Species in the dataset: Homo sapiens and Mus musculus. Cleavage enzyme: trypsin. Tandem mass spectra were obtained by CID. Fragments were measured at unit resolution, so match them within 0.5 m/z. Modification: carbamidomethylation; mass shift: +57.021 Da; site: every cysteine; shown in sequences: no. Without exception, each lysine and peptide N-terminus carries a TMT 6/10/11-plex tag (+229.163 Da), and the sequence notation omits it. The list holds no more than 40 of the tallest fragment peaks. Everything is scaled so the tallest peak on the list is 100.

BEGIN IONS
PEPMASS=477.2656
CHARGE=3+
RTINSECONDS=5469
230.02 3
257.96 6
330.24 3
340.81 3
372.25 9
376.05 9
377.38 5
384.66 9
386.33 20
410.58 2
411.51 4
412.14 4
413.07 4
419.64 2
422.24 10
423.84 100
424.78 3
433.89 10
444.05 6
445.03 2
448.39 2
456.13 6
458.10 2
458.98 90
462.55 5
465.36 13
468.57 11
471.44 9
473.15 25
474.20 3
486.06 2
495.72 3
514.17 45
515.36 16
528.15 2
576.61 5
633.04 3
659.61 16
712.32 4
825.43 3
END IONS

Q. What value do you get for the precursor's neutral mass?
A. 1428.775 Da, i.e. (m/z − 1.00728) × 3.

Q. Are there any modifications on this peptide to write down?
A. None.

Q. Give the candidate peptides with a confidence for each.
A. FHPCWPK
Assignment confidence: firm, 99%
Other possibilities: nothing close

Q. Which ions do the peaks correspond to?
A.
ion	m/z
y1	376.05
y2	473.15
y3++	330.24
y5++	458.98
b2	514.17
b4++	386.33
y2-NH3	456.13
p-H2O+++	471.44
y2 M+1	474.20
b2 M+1	515.36